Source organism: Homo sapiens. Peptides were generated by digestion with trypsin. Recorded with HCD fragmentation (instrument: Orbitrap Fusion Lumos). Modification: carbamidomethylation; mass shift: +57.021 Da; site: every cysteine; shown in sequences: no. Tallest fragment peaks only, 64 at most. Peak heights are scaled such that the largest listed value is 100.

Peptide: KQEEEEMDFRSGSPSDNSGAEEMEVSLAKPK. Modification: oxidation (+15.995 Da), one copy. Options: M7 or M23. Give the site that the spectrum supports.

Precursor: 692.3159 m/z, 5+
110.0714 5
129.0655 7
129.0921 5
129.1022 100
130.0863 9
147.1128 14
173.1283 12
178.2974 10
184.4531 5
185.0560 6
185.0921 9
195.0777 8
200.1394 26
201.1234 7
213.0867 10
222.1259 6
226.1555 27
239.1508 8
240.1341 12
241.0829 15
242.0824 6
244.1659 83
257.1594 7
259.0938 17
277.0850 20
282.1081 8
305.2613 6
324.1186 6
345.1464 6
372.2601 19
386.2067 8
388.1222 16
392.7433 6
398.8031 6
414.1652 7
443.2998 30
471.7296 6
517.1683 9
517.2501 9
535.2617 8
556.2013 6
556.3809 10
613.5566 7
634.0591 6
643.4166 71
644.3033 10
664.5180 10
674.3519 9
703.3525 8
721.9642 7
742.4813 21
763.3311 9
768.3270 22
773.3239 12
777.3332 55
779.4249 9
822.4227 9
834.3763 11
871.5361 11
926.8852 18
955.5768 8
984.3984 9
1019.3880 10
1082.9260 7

Take b13^2 at 777.3332, b16^2 at 926.8852 and b8 at 1019.3880: this evidence fits M23 and not M7. KQEEEEMDFRSGSPSDNSGAEEM(+15.99)EVSLAKPK, modified at M23.

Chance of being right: 0.99
Annotation: 129.0655 internal GA, 129.1022 y1-H2O, 130.0863 y1-NH3, 147.1128 y1, 173.1283 internal SL-CO, 185.0921 b3-NH3^2, 200.1394 internal AK, 201.1234 internal SL, 226.1555 y2-H2O, 239.1508 b2-H2O, 240.1341 b2-NH3, 241.0829 internal EE-H2O, 244.1659 y2, 257.1594 b2, 259.0938 internal EE, 277.0850 internal EM(+15.99), 372.2601 y3, 386.2067 b3, 414.1652 internal PSDN, 443.2998 y4, 556.3809 y5, 643.4166 y6, 674.3519 y12^2, 742.4813 y7, 768.3270 b13-H2O^2, 773.3239 b6, 777.3332 b13^2, 871.5361 y8, 926.8852 b16^2, 1019.3880 b8, 1082.9260 b20-NH3^2